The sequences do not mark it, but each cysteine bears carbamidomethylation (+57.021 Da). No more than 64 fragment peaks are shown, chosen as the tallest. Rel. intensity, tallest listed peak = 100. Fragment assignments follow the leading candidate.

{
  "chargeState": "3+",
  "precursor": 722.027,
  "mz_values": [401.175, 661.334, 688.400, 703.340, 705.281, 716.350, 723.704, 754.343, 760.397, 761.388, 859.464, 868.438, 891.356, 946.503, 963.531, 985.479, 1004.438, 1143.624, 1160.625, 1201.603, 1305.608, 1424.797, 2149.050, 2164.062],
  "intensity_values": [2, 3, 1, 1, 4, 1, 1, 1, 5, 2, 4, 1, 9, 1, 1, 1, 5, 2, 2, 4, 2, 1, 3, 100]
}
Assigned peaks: y5 = 705.281 | y6 = 891.356 | y7 = 1004.438 | y9 = 1305.608 | b3 = 401.175 | b5 = 661.334 | b6 = 760.397 | b7 = 859.464 | b8 = 946.503 | b9 = 1160.625 | precursor-NH3³⁺ = 716.350 | precursor = 2164.062
Leading candidate: REDLFVVSK[hydroxyisobutyryl]LWCTCHK (90%)
Monoisotopic mass: 2163.0605 Da
Explained intensity: 87%
Bonds covered: 8 of 15
Order not shown by the fragments: R1-D3, L4-F5, C12-K16

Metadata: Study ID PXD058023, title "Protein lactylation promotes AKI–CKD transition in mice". The sample analysed here came from Mus musculus. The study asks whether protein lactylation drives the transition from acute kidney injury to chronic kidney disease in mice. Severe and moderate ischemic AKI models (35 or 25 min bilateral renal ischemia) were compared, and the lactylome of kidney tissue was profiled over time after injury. Sample details: material: kidney. The protein sample was treated with trypsin for digestion. Data acquired on timsTOF Pro. These are deconvoluted peaks, so an ion of higher charge, the precursor included, can appear at its 1+ m/z.